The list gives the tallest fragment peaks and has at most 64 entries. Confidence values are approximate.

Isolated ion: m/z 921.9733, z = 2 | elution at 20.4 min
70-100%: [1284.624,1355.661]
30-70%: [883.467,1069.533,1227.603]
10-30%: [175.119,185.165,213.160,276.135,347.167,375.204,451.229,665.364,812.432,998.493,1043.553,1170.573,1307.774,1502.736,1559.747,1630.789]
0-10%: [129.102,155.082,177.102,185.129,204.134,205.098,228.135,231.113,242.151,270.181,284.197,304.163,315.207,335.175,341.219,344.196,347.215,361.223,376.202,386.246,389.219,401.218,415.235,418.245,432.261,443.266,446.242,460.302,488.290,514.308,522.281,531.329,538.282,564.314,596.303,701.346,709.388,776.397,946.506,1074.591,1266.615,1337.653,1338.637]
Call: VLAGFAGGTADAFTLFER
Chance of being right: 0.50
Other contenders: VIAGFAGGTADAFTLFER (0.50)
The I/L forms fit the peaks equally well.
Peak identities for the leading candidate:
1284.624,y12
1355.661,y13
883.467,y7
1227.603,y11
1069.533,y9
213.160,b2
998.493,y8
185.165,a2
276.135,internal-AGF
1170.573,y10
1559.747,y15
812.432,y6
451.229,y3
665.364,y5
175.119,y1
1630.789,y16
1502.736,y14
304.163,y2
1266.615,y12-H2O
488.290,b5
389.219,internal-LAGF
341.219,b4
284.197,b3
242.151,internal-LAG
564.314,y4
1338.637,y13-NH3
1337.653,y13-H2O
205.098,internal-GF
177.102,internal-GF-CO
185.129,internal-LA

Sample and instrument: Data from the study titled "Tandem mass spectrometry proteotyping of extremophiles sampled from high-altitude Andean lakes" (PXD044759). Conditions of this sample: organism: unclassified Chromatiaceae bacterium; strain: isolate SS13; material: cells. The peptides come from proteins digested with trypsin. Mass spectrometer: Q Exactive HF.